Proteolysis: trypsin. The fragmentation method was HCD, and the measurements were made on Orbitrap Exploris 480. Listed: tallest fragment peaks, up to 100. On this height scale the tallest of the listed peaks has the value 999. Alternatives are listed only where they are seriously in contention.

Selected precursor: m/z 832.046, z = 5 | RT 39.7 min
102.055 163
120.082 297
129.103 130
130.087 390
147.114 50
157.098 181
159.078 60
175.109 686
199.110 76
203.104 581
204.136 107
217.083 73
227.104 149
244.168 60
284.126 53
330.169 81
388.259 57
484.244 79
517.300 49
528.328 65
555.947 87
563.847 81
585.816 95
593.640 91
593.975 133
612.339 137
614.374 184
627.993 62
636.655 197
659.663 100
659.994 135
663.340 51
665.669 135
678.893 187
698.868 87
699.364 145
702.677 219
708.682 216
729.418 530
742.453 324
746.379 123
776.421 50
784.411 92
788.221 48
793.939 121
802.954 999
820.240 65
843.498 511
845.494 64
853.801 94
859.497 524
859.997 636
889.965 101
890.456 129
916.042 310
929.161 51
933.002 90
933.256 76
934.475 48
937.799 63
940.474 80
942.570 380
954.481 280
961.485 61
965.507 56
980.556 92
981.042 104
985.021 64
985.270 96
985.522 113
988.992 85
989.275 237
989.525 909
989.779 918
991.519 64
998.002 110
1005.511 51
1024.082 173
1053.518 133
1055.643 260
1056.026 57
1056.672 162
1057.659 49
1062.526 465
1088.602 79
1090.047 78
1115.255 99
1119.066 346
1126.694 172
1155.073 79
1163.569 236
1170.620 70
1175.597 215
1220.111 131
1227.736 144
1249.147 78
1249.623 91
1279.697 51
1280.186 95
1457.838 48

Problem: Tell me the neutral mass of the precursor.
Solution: From (m/z − 1.00728) × 5 we get 4155.194 Da.

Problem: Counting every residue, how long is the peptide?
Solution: Peptide length = 39 residues.

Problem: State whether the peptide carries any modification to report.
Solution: None.

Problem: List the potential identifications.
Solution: TTPEGSIKPFEGKPEPGDLESELLFTETALVTPKEALGK
Estimated confidence: near certain, 99%

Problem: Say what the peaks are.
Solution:
102.055: Imm-E
120.082: Imm-F
129.103: y1-H2O
130.087: y1-NH3
147.114: y1
175.109: a2
199.110: int(TP)
203.104: b2
204.136: y2
217.083: int(ES)
227.104: int(PE)
284.126: int(PEG)
330.169: int(LES)
388.259: y4
484.244: int(PEGSI)
517.300: y5
528.328: y10++
563.847: y11++
612.339: int(PEGSIK)
614.374: y12++
678.893: y13++
729.418: y14++
742.453: y7
793.939: y15-H2O++
802.954: y15++
843.498: y8
859.497: y16++
859.997: y16++ isotope
916.042: y17++
934.475: b18++
942.570: y9
980.556: y18++
1024.082: y19++
1055.643: y10
1088.602: y20++
1090.047: b21-H2O++
1126.694: y11
1163.569: b22++
1220.111: b23++
1227.736: y12
1279.697: y24++
1457.838: y14

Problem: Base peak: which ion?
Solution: The annotation at m/z 802.954 is y15++, which stands for the last 15 residues (FTETALVTPKEALGK), charge 2+.

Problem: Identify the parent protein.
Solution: Adenylyl-sulfate reductase subunit beta (aprB, A0A4P6HNY9, Solidesulfovibrio carbinolicus), residues 106 to 144.

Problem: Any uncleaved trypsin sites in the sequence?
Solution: 1 missed: after K34.

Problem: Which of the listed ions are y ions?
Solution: y1, y2, y4, y5, y7, y8, y9, y10, y11, y12, y13, y14, y15, y16, y17, y18, y19, y20 and y24.